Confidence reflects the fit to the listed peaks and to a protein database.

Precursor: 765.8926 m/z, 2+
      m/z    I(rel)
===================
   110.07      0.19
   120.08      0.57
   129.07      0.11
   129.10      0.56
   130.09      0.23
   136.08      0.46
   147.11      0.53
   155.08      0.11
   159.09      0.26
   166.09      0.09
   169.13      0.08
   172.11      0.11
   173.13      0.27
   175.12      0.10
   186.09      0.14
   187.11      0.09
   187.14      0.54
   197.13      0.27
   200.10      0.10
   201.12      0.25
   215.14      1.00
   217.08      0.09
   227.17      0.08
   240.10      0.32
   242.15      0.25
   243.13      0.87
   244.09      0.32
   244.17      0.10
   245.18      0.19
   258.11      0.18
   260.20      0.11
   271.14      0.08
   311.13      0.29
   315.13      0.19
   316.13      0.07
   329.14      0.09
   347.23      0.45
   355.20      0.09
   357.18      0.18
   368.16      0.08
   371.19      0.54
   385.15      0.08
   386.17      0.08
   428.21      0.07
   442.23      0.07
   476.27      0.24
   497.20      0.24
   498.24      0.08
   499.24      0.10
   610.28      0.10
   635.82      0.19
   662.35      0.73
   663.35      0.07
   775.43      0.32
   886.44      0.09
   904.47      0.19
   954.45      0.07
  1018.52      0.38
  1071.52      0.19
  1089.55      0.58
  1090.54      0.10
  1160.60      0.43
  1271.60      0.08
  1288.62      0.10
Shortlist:
#1 LEQAANEIWESIK (almost certain, 99%)
Modifications: none; Molecular formula: C68H107N17O23; Mass error: -1.3 ppm; Share of listed intensity explained: 70%; Bond coverage: 11 of 12; Taxon: Homo sapiens; Precursor neutral mass: 1529.771 Da; Order not shown by the fragments: L1-E2
Fragment matches: y1-H2O at 129.10 | y1-NH3 at 130.09 | y1 at 147.11 | imm(W) at 159.09 | int QA-CO at 172.11 | int SI-CO at 173.13 | int AN at 186.09 | int QA at 200.10 | int SI at 201.12 | a2 at 215.14 | int ES at 217.08 | int EQ-H2O at 240.10 | b2 at 243.13 | int NE at 244.09 | int EQ at 258.11 | y2 at 260.20 | int QAA at 271.14 | int EQA-H2O at 311.13 | int ANE at 315.13 | int WE at 316.13 | int EQA at 329.14 | y3 at 347.23 | int NEI at 357.18 | b3 at 371.19 | int AANE at 386.17 | int ANEI at 428.21 | b4 at 442.23 | y4 at 476.27 | b6-NH3 at 610.28 | y11-H2O++ at 635.82 | y5 at 662.35 | y6 at 775.43 | y7 at 904.47 | y8 at 1018.52 | y9 at 1089.55 | y10 at 1160.60 | b11 at 1271.60

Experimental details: organism=Homo sapiens. Recorded for this sample: clinical group: rheumatoid arthritis; material: CD14+ monocytes; treatment: tocilizumab; time: 4 months; method: LC-MS/MS Q Exactive. Fragmentation: HCD.